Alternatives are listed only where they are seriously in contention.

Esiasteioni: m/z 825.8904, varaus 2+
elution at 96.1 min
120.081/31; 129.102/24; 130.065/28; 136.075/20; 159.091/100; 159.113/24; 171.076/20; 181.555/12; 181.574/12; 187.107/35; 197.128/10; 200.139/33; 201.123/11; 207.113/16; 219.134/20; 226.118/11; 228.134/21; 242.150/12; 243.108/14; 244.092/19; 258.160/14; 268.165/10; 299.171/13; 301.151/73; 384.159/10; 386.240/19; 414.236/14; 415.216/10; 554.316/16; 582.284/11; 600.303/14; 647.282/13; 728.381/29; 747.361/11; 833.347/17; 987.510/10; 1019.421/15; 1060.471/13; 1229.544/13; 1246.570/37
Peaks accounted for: 120.081: imm. F | 159.091: imm. W | 159.113: a2 | 187.107: b2 | 200.139: int NI-CO | 201.123: y2-H2O | 219.134: y2 | 228.134: int NI | 243.108: int NQ | 244.092: int EN | 299.171: int NIA | 301.151: b3 | 386.240: a4 | 414.236: b4 | 582.284: b6-H2O | 600.303: b6 | 747.361: b7 | 1229.544: b11-NH3 | 1246.570: b11
Sequence: SVNIADFQENQWVT [99%]
Calculated monoisotopic mass: 1649.7686 Da; Precursor error: -1.4 ppm; Specificity: one end was not made by the enzyme

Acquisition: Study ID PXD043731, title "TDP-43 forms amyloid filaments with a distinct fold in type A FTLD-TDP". The sample derives from Homo sapiens. enzyme=chymotrypsin. Fragment spectra were generated by HCD and measured on Orbitrap Eclipse.